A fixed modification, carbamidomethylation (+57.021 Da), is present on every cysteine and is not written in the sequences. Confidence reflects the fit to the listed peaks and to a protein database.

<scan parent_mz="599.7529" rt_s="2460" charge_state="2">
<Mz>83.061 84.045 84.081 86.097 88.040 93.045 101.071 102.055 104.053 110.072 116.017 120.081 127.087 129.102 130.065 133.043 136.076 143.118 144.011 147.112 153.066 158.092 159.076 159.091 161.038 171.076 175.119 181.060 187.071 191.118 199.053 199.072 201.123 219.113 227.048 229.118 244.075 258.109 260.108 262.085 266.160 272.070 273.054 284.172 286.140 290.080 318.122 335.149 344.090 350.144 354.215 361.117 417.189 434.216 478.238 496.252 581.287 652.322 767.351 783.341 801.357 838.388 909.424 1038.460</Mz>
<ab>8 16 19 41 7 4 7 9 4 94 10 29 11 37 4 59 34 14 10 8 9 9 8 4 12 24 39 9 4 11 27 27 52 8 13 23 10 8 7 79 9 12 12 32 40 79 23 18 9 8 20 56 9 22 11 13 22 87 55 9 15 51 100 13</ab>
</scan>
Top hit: CEAAN[+0.9840]AFVCR
Confidence in the match: 99%
Modifications: deamidation on N5
Formula: C48H75N15O17S2
Theoretical neutral mass: 1197.4907 Da
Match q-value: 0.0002
Source protein: Apple domain-containing protein (DPMN_062230, A0A9D4C9F4)
Position in protein: 258-267
Order taken from the database: none
Assigned peaks: imm E-H2O = 84.045, imm E = 102.055, imm F = 120.081, a1 = 133.043, y1-NH3 = 158.092, AN[+0.9840]-CO internal = 159.076, y1 = 175.119, AN[+0.9840] internal = 187.071, AF-CO internal = 191.118, AF internal = 219.113, AAN[+0.9840] internal = 258.109, VC internal = 260.108, a2 = 262.085, b2-H2O = 272.070, b2 = 290.080, y2-NH3 = 318.122, y2 = 335.149, b3 = 361.117, y3-NH3 = 417.189, y3 = 434.216, y4 = 581.287, y5 = 652.322, y6 = 767.351, y7 = 838.388, y8 = 909.424, y9 = 1038.460

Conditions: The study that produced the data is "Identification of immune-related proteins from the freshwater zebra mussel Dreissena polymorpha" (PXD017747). The biological material was derived from Dreissena polymorpha. Cleaved with trypsin. Instrument = Q Exactive HF.